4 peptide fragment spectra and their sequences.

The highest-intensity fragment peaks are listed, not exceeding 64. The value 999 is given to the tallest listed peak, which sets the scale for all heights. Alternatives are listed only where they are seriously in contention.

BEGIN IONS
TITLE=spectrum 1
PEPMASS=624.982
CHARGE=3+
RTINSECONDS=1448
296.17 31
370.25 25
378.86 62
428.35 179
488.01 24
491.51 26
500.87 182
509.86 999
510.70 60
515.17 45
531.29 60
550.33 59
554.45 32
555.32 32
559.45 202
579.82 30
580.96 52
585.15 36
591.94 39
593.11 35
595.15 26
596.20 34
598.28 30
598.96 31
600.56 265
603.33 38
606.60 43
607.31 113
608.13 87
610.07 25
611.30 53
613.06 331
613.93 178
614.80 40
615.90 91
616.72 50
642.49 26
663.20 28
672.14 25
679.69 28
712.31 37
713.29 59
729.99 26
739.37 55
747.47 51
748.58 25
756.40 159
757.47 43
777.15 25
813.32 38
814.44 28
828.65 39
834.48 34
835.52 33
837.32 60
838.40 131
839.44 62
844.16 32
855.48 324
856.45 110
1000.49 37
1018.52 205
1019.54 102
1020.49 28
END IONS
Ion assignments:
- y5, 531.29
- y7 +SE, 747.47
- y8 +S, 834.48
- y10 +PS, 1018.52
- y10^2, 509.86
- y11^2 +V, 559.45
- b5, 515.17
- b7 +LQ, 756.40
- b8 +V, 855.48
- b8^2, 428.35
- b12^2, 607.31
- y10-H2O^2, 500.87
- b6-NH3, 611.30
- b7-NH3, 739.37
- b8-NH3, 838.40
- y7+i, 748.58
- b7+i, 757.47
- b8-NH3+i, 839.44
- b8+i, 856.45
- y10+i, 1019.54
Likeliest peptide: AQSNNLQVPSSSEPSSLK - 0.90
Explained intensity: 57%
From protein: Frizzled-6 (FZD6, O60353)
Specificity: one end was not made by the enzyme

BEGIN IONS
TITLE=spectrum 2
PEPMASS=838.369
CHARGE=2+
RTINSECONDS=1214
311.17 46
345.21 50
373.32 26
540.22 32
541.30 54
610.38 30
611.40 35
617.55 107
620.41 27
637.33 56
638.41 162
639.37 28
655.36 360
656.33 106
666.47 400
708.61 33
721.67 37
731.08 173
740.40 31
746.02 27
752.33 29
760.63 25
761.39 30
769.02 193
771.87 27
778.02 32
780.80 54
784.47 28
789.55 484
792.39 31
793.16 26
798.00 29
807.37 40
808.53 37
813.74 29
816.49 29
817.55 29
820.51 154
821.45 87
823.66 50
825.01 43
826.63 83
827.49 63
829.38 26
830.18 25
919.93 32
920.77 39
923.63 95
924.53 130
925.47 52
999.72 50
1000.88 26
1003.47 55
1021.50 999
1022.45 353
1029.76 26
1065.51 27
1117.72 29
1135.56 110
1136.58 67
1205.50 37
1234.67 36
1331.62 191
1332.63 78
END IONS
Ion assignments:
- y3 +PTR, 373.32
- y4 +S(ph), 540.22
- y5 +A, 611.40
- y6 +E, 740.40
- y8 +PS, 924.53
- y9 +P, 1021.50
- y10 +N, 1135.56
- y11 +V, 1234.67
- y12 +P, 1331.62
- y12^2, 666.47
- y13^2 +E, 731.08
- b3 +SQE, 345.21
- b5 +PV, 541.30
- b6 +N, 655.36
- b7 +P, 752.33
- b10 +PSE, 1065.51
- y9-H3PO4, 923.63
- y9-H2O, 1003.47
- y12-H3PO4^2, 617.55
- y14-H3PO4^2, 746.02
- b6-H2O, 637.33
- b6-NH3, 638.41
- b12-H3PO4, 1205.50
- precursor-H3PO4^2, 789.55
- precursor-H2O^2, 829.38
- b6-NH3+i, 639.37
- b6+i, 656.33
- y8+i, 925.47
- y9+i, 1022.45
- y12+i, 1332.63
Likeliest peptide: SQEPVNPPSEAS(ph)PTR - 0.99
Explained intensity: 73%
From protein: Serine/arginine repetitive matrix protein 2 (SRRM2, Q9UQ35)
Specificity: one end was not made by the enzyme

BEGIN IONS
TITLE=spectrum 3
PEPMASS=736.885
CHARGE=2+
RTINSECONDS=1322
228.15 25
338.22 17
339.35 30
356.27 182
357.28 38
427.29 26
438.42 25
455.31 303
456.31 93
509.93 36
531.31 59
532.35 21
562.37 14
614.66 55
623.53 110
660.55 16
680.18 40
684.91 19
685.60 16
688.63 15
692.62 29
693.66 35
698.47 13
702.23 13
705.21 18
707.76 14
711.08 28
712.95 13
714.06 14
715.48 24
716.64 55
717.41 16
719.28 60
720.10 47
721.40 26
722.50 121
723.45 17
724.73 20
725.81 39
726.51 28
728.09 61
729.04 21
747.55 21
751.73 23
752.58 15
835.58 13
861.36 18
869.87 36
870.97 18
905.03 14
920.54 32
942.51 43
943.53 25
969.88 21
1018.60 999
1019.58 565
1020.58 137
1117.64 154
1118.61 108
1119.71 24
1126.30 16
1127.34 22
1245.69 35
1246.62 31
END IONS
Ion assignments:
- y5, 531.31
- y7 +SE, 747.55
- y10 +PSS, 1018.60
- y10^2, 509.93
- y11 +V, 1117.64
- y12 +Q, 1245.69
- y12^2, 623.53
- b2 +NL, 228.15
- b3 +Q, 356.27
- b4 +V, 455.31
- b7 +PSS, 726.51
- b9 +SE, 942.51
- b3-H2O, 338.22
- b3-NH3, 339.35
- b4-NH3, 438.42
- a4, 427.29
- precursor-H2O^2, 728.09
- b3+i, 357.28
- b4+i, 456.31
- y5+i, 532.35
- b9+i, 943.53
- y10+i, 1019.58
- y11+i, 1118.61
- y12+i, 1246.62
Likeliest peptide: NLQVPSSSEPSSLK - 0.99
Explained intensity: 72%
From protein: Frizzled-6 (FZD6, O60353)
Specificity: one end was not made by the enzyme

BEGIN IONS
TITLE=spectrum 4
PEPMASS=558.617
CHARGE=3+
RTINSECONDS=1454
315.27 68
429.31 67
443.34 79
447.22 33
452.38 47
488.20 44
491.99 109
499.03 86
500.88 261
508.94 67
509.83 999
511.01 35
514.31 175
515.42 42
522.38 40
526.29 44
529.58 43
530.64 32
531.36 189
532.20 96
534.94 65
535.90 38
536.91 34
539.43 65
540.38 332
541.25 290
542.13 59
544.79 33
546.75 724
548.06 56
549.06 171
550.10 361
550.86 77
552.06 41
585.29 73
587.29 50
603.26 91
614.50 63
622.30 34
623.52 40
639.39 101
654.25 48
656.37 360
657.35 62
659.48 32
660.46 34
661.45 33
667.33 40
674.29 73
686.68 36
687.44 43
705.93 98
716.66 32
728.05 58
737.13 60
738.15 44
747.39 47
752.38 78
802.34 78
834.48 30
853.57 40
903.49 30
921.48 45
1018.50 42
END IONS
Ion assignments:
- y5, 531.36
- y6 +E, 660.46
- y7 +S, 747.39
- y8 +S, 834.48
- y9 +S, 921.48
- y10 +P, 1018.50
- y10^2, 509.83
- y12^2 +QV, 623.52
- b4, 429.31
- b6 +QV, 656.37
- y5-NH3, 514.31
- y10-H2O^2, 500.88
- b5-NH3, 540.38
- b6-NH3, 639.39
- b10-H2O^2, 499.03
- y5-NH3+i, 515.42
- b6+i, 657.35
Likeliest peptide: SNNLQVPSSSEPSSLK - 0.99
Explained intensity: 43%
From protein: Frizzled-6 (FZD6, O60353)
Specificity: one end was not made by the enzyme

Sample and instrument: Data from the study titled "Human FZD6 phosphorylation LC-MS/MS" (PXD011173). Sample: Homo sapiens. The sample was digested using trypsin. Spectra were recorded on LTQ Orbitrap Velos using CID fragmentation. Expect fragment mass errors of up to 0.5 m/z.